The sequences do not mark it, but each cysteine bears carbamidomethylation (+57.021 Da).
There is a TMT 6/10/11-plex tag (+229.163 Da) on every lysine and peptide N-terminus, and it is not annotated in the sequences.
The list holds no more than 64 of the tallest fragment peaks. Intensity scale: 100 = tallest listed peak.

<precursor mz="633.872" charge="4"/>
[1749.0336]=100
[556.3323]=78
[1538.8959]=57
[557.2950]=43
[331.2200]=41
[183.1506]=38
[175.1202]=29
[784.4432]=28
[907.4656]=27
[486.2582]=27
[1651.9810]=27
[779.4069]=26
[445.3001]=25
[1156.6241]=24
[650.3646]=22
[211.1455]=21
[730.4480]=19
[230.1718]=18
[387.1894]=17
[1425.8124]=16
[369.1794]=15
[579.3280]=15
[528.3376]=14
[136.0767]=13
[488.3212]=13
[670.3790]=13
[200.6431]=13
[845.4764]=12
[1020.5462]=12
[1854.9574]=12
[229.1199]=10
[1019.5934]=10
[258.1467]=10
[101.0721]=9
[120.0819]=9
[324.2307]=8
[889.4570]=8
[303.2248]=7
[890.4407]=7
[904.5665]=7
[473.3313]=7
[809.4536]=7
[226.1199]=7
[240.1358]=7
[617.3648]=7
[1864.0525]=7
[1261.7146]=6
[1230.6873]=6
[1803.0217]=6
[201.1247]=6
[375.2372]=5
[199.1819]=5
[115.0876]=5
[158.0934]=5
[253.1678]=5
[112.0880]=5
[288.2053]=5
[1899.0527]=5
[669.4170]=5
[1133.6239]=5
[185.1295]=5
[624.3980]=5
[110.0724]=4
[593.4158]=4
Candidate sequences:
1) TPQIDPILLRPVDDLELTVR (very high, 99%)
Modifications: only the fixed ones
Chemical formula: C111[13C]4H195N28[15N]O34
Calculated mass: 2531.4526 Da
Measured neutral mass: 2531.459 Da
Order taken from the database: P2-Q3, L9-R10, P11-D13, T18-V19
Peaks accounted for:
y1	175.12
y3	375.24
y4	488.32
y5	617.36
y6	730.45
y7	845.48
y10	1156.62
y12	1425.81
y13	1538.90
y14	1651.98
y15	1749.03
y16	1864.05
b1	331.22
b3	556.33
b4	669.42
b5	784.44
b14	1803.02
y1-NH3	158.09
a1	303.22
a3	528.34
internal PI-CO	183.15
internal TV	201.12
internal PI	211.15
internal PQ	226.12
internal ID	229.12
internal PIL	324.23
internal PILLR	593.42
immonium Q	101.07
immonium R-NH3	112.09
tag ion	230.17

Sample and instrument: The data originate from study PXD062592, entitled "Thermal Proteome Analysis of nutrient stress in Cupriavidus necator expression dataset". Sample origin: Cupriavidus necator H16. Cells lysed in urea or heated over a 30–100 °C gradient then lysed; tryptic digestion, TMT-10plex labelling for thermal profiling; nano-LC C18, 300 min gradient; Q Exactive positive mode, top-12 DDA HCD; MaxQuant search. Protease used: trypsin. Acquisition was done on Q Exactive. Where isotope peaks gave a fragment's charge, it was converted to its singly charged m/z.